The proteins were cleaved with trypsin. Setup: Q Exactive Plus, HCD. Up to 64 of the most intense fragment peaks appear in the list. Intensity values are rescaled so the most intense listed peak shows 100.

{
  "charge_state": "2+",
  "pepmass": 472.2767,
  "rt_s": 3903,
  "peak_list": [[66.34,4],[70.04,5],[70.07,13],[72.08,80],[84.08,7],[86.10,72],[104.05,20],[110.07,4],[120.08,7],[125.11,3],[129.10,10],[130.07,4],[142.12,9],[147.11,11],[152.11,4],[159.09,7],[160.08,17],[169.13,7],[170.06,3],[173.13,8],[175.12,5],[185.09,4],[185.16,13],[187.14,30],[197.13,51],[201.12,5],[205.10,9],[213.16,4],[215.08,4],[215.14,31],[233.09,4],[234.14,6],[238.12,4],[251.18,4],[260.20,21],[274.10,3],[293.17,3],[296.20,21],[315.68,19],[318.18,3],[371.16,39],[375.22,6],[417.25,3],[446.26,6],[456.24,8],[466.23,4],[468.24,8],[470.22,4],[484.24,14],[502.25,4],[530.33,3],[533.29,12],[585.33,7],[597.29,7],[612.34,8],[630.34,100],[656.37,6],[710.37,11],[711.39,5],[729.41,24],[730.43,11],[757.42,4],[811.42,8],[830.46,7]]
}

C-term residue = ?
Lysine, i.e. K.

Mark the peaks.
147.11  y1 +K
260.20  y2 +L
375.22  y3 +D
446.26  y4 +A
533.29  y5 +S
630.34  y6 +P
315.68  y6^2
729.41  y7 +V
830.46  y8 +T
215.14  b2 +LT
129.10  y1-H2O
612.34  y6-H2O
197.13  b2-H2O
296.20  b3-H2O
187.14  a2
173.13  int TV-CO
185.09  int PS
201.12  int TV
274.10  int SAD
371.16  int PSAD
484.24  int PSADL
70.07  P immonium
72.08  V immonium
84.08  K-NH3 immonium
86.10  L/I immonium

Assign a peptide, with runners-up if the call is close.
* LTVPSADLK, almost certain, 99%
Another precursor seems to contribute: MTLESFSK, charge 2, m/z 471.73; its peaks: b2 233.09, y2 234.14, y4 468.24, y5 597.29, y6 710.37, y7 811.42